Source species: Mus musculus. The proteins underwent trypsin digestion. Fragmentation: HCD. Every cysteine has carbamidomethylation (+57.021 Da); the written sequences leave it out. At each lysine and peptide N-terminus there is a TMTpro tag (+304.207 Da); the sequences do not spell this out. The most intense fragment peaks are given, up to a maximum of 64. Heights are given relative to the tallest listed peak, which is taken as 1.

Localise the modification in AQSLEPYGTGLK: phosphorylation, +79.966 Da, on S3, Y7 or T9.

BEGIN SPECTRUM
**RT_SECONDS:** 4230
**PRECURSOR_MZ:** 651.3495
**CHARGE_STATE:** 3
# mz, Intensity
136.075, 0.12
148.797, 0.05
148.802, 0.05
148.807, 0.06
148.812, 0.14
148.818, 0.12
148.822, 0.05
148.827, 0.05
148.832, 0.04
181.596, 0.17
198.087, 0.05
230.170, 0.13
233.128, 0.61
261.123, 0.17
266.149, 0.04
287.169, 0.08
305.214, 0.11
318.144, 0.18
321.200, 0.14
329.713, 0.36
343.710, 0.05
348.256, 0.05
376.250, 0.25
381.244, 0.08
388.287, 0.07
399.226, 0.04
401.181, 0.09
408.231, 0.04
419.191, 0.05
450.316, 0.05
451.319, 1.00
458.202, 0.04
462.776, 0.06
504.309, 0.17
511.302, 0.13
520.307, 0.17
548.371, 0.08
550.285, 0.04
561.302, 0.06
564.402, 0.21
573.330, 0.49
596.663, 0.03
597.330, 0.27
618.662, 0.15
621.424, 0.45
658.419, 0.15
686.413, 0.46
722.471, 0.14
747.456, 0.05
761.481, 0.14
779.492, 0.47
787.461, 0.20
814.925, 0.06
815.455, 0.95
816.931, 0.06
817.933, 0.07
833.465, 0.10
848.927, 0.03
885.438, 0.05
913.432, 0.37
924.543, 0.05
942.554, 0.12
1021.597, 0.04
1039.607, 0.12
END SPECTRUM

The site is S3: AQS[Phospho]LEPYGTGLK. Putting the modification on S3 matches y7²⁺ at 520.307, b5 at 913.432 and y6 at 942.554; putting it on Y7 does not. Supporting ion data: y7²⁺ at 520.307, y5 at 779.492 and b5 at 913.432. Fit: S3, not T9.

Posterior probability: 99%
Annotated peaks: 136.08 [imm(Y)]; 233.13 [int(PY-CO)]; 261.12 [int(PY)]; 305.21 [intact tag]; 318.14 [int(PYG)]; 348.26 [a1]; 376.25 [b1]; 381.24 [y5-H2O²⁺]; 419.19 [int(PYGT)]; 451.32 [y1]; 462.78 [y6-H2O²⁺]; 504.31 [b2]; 511.30 [y7-H2O²⁺]; 520.31 [y7²⁺]; 564.40 [y2]; 573.33 [b3-H3PO4]; 621.42 [y3]; 686.41 [b4-H3PO4]; 722.47 [y4]; 761.48 [y5-H2O]; 779.49 [y5]; 815.46 [b5-H3PO4]; 885.44 [a5]; 913.43 [b5]; 924.54 [y6-H2O]; 942.55 [y6]; 1021.60 [y7-H2O]; 1039.61 [y7]